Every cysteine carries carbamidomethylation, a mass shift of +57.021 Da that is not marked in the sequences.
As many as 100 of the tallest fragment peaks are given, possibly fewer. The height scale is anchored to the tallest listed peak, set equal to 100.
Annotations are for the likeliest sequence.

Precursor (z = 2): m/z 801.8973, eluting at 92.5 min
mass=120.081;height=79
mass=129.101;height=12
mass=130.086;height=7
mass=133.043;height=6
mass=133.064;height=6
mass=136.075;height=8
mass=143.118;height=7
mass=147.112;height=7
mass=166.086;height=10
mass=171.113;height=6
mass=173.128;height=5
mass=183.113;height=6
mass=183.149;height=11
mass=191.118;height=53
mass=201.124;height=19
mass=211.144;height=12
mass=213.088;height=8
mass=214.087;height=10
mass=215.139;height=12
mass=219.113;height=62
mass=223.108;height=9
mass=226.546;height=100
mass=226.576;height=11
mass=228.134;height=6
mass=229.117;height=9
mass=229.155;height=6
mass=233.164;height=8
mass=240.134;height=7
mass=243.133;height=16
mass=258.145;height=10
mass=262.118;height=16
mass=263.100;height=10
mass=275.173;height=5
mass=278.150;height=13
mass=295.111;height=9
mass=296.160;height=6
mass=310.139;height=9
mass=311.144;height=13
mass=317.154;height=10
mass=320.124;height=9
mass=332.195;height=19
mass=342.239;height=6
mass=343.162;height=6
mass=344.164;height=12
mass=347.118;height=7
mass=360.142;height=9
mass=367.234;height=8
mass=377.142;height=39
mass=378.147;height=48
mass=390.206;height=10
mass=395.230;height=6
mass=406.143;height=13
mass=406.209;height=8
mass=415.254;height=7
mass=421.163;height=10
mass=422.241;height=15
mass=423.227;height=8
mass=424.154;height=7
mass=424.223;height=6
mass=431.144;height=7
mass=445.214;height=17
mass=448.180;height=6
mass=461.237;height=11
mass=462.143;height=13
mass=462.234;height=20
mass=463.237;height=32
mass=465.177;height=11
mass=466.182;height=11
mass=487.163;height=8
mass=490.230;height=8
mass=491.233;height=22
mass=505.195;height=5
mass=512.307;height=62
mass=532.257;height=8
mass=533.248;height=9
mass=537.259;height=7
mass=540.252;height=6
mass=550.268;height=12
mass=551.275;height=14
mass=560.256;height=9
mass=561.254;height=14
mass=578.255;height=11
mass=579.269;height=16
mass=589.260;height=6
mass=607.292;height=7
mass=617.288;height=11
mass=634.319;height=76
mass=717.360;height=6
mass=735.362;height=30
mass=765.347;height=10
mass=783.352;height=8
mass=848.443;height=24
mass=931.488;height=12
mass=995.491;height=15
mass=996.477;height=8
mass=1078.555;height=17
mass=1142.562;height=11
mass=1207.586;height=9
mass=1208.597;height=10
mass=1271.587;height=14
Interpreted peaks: 120.081 [immonium F], 634.319 [y5], 219.113 [b2], 191.118 [a2], 735.362 [y6], 848.443 [y7], 332.195 [b3], 1078.555 [y9-CH4SO], 422.241 [y3], 995.491 [y8], 1271.587 [y10], 406.143 [internal-EFM[+15.9949]-H2O], 129.101 [y1-H2O], 931.488 [y8-CH4SO], 461.237 [b4], 617.288 [y5-NH3], 1142.562 [y9], 258.145 [y2-NH3], 424.154 [internal-EFM[+15.9949]], 130.086 [y1-NH3], 537.259 [y4], 147.112 [y1], 717.360 [y6-H2O], 275.173 [y2]
Sequence: AFIEFM[+15.9949]LTPDFQK [firm]
Mods: oxidation on M6 | Formula: C76H111N15O21S | Calculated monoisotopic mass: 1601.7800 Da | Mass error: +0.0 ppm | Explained intensity: 35% | Protein match: Thiamine ABC transporter substrate-binding protein (CBS1_09250, A0ABX5QUD6) | Residues: 262-274 | Observed mass: 1601.780 Da

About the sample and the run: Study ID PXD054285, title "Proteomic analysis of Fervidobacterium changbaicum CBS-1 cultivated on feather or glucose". Sample species: Fervidobacterium changbaicum. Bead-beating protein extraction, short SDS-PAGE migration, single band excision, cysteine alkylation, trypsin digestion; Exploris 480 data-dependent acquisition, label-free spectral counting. Sample details: strain: CBS-1; genome: CP026721. Proteins were subjected to digestion with trypsin. The data come from Orbitrap Exploris 480.